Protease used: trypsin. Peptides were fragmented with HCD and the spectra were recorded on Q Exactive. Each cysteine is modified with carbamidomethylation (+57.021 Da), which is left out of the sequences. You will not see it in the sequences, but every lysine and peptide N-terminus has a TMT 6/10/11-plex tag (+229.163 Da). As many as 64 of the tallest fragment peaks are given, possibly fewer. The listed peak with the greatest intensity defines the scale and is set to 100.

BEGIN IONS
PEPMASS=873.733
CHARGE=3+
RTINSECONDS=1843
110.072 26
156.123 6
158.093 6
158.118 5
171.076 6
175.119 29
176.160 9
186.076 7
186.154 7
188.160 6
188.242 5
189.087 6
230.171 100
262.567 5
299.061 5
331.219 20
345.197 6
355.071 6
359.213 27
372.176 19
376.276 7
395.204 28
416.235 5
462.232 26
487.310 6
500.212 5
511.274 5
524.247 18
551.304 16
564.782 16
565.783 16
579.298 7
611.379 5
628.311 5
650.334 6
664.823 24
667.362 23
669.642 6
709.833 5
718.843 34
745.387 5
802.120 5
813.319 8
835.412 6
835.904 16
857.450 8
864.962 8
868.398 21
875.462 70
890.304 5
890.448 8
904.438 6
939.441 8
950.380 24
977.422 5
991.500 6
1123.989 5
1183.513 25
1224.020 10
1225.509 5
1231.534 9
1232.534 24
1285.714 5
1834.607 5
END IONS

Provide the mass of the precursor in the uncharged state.
By the relation M = (m/z − 1.00728) × 3, M is 2618.177 Da.

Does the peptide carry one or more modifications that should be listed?
Yes. To be listed: dioxidation on W5.

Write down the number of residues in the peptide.
The peptide is 17 residues long.

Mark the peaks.
110.072 is imm(H), 158.093 is y1-NH3, 175.119 is y1, 230.171 is whole tag, 331.219 is a1, 359.213 is b1, 395.204 is y3, 416.235 is b2, 524.247 is y4, 551.304 is a3, 579.298 is b3, 650.334 is b4, 709.833 is y9-H2O++, 718.843 is y9++, 813.319 is y6, 835.412 is b10++, 868.398 is b5, 939.441 is b6, 950.380 is y7, 1183.513 is b8

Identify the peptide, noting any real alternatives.
EGYAW[Dioxidation]AEDKEHCEEYGR (good)

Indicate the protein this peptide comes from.
RNA-splicing ligase RtcB homolog (Rtcb, Q99LF4), residues 182 to 198.

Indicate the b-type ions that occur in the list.
b1, b2, b3, b4, b5, b6, b8 and b10.

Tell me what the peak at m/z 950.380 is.
Assignment for m/z 950.380: y7, i.e. the last 7 residues (HCEEYGR), charge 1+.